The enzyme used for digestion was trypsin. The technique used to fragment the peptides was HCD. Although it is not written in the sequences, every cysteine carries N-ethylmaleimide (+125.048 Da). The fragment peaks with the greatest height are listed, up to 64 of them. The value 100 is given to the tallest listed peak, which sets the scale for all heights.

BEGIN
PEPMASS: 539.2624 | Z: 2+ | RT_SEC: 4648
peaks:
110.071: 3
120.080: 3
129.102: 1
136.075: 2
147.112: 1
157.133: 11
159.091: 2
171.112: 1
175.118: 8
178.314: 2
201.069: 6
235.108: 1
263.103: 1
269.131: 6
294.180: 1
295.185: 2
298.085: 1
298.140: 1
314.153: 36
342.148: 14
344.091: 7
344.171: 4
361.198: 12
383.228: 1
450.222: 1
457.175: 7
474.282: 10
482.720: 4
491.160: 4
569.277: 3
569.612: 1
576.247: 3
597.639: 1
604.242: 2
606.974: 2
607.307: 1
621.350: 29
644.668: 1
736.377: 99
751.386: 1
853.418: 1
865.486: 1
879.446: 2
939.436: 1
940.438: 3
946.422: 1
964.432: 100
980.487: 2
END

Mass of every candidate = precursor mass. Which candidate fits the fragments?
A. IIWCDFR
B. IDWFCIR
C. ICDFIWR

C = ICDFIWR. The b and y ion matches total 3 for A, 3 for B and 10 for C.

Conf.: 0.99
Assignments: {"y1": 175.118, "y2": 361.198, "y3": 474.282, "y4": 621.350, "y5": 736.377, "y6": 964.432, "y6++": 482.720, "b2": 342.148, "b3": 457.175, "b4": 604.242, "y2-NH3": 344.171, "y6-H2O": 946.422, "a2": 314.153, "a4": 576.247, "DF-CO internal": 235.108, "DF internal": 263.103, "CD internal": 344.091, "CDF internal": 491.160, "Imm-F": 120.080, "Imm-W": 159.091}